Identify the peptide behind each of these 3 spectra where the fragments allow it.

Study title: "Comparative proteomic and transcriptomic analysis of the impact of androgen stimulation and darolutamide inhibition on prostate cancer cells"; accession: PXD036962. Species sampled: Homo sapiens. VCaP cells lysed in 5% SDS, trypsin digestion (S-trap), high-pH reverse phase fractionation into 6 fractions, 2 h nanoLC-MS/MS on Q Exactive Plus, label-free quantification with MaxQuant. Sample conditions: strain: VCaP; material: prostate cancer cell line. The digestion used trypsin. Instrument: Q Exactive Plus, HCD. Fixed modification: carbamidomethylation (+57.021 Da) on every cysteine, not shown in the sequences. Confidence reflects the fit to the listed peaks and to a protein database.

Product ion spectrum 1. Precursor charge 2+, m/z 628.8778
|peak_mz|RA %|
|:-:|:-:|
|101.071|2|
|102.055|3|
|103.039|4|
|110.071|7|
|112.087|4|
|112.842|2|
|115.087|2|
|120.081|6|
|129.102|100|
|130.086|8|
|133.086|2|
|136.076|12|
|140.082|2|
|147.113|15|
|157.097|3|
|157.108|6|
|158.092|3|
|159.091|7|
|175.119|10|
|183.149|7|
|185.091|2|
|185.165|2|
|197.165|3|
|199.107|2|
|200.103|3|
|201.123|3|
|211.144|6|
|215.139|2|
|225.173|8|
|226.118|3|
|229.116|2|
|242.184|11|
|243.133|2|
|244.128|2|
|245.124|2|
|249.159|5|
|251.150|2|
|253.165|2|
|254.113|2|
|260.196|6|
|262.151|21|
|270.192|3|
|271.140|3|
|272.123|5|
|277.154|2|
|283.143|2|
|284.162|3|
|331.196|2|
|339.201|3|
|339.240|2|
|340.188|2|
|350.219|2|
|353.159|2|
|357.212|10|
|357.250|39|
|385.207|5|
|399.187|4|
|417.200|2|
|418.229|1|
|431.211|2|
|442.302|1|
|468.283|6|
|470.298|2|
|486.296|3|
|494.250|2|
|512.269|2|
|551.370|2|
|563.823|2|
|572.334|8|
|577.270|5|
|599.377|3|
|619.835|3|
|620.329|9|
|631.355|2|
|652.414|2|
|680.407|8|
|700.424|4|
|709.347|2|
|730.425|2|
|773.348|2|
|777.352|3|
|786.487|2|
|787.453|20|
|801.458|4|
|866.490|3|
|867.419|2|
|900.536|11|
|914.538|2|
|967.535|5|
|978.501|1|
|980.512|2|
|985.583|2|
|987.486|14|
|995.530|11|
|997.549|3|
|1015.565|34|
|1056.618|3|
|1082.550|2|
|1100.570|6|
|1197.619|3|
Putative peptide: IKDLSTIEPLK (prob. 0.65) or LKDISTLEPLK (prob. 0.30)
Mass alone cannot separate the I and L versions.
Precursor neutral mass: 1255.741 Da
Labelled peaks, assuming the first:
147.113,y1
260.196,y2
357.250,y3
486.296,y4
599.377,y5
700.424,y6
787.453,y7
900.536,y8
1015.565,y9
572.334,y10^2
242.184,b2
357.212,b3
470.298,b4
997.549,b9
129.102,y1-H2O
130.086,y1-NH3
339.240,y3-H2O
468.283,y4-H2O
563.823,y10-NH3^2
339.201,b3-H2O
340.188,b3-NH3
442.302,a4
417.200,internal-DLST
431.211,internal-STIE
102.055,imm E

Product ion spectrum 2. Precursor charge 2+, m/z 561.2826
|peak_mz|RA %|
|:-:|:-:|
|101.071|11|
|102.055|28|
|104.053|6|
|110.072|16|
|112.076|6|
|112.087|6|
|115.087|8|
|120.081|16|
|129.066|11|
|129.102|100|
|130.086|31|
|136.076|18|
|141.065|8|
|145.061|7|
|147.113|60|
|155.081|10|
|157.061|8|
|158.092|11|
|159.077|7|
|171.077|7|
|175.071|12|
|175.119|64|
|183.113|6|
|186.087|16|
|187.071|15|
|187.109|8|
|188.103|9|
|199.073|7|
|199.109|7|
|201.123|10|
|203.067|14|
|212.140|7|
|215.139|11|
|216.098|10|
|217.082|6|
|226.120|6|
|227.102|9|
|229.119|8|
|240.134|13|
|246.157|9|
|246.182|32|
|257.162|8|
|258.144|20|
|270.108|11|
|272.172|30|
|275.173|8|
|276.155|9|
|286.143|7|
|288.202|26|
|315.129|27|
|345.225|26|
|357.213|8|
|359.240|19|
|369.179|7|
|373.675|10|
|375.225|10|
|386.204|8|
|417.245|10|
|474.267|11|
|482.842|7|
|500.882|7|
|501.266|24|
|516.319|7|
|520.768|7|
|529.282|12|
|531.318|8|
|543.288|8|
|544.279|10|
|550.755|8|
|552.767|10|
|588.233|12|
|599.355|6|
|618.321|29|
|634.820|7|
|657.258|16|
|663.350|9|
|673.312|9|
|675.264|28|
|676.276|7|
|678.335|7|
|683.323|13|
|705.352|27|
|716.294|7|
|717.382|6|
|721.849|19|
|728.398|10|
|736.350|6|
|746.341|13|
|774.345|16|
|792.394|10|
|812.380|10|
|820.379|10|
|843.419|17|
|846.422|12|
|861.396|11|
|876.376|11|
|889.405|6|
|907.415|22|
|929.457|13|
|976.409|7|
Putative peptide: KM[Oxidation]EADGVEVK (prob. 0.90)
PTMs: oxidation on M2
Molecular formula: C46H80N12O18S
Precursor mass error: +6.4 ppm
Precursor neutral mass: 1120.551 Da
Residues whose order the peaks leave open: K1-M2, A4-D5, G6-V7
Labelled peaks:
147.113,y1
246.182,y2
375.225,y3
531.318,y5
717.382,y7
846.422,y8
876.376,b8
129.102,y1-H2O
130.086,y1-NH3
357.213,y3-H2O
929.457,y9-CH4SO
212.140,b2-CH4SO
812.380,b8-CH4SO
529.282,p-CH4SO^2
552.767,p-NH3^2
102.055,imm E
104.053,imm M
Further peaks fit a co-eluting peptide: DSGRGDSVSDSGSDALR/3 at m/z 560.92, with y1 175.119, b2 203.067, y2 288.202, y3 359.240, y4 474.267, y6 618.321, y7 705.352, b8 774.345, y8 820.379, y9 907.415

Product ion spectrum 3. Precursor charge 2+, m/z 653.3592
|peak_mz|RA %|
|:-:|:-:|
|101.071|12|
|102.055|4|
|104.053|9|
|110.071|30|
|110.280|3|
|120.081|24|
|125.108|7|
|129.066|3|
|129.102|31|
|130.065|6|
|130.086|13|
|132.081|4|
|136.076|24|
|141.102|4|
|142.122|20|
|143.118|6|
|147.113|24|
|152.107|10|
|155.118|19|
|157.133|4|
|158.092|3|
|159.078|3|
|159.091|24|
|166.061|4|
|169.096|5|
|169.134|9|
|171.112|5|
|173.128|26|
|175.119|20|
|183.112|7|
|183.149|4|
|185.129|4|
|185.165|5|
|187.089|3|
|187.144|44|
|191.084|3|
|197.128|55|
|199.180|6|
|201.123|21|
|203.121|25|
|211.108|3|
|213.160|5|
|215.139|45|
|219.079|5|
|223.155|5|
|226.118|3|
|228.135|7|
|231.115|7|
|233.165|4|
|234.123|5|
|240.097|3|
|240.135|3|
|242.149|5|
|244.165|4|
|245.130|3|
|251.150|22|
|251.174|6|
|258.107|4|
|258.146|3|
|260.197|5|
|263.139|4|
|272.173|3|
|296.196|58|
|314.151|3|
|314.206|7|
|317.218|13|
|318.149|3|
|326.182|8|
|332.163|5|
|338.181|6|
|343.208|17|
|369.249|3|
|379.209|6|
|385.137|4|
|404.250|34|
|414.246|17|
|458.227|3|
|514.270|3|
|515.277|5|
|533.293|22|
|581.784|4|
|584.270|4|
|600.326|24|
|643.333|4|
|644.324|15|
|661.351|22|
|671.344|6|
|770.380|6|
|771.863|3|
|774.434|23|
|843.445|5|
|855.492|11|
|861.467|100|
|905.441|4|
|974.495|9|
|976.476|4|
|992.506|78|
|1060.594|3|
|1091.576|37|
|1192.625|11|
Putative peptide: LTVMSLQESGLK (prob. 0.99)
PTMs: none
Molecular formula: C56H100N14O19S
Precursor mass error: +2.2 ppm
Precursor neutral mass: 1304.704 Da
Residues whose order the peaks leave open: none
Labelled peaks:
147.113,y1
260.197,y2
317.218,y3
404.250,y4
533.293,y5
661.351,y6
774.434,y7
861.467,y8
992.506,y9
1091.576,y10
1192.625,y11
215.139,b2
314.206,b3
129.102,y1-H2O
130.086,y1-NH3
515.277,y5-H2O
644.324,y6-NH3
379.209,y7-NH3^2
974.495,y9-H2O
197.128,b2-H2O
296.196,b3-H2O
514.270,b5-H2O
187.144,a2
143.118,internal-GL-CO
171.112,internal-GL
173.128,internal-TV-CO
183.112,internal-TV-H2O
191.084,internal-MS-CO
201.123,internal-TV
203.121,internal-VM-CO
219.079,internal-MS
231.115,internal-VM
240.097,internal-QE-H2O
240.135,internal-SGL-H2O
242.149,internal-LQ
258.107,internal-QE
258.146,internal-SGL
314.151,internal-TVM-H2O
318.149,internal-VMS
332.163,internal-TVM
458.227,internal-SLQE
101.071,imm Q
102.055,imm E
104.053,imm M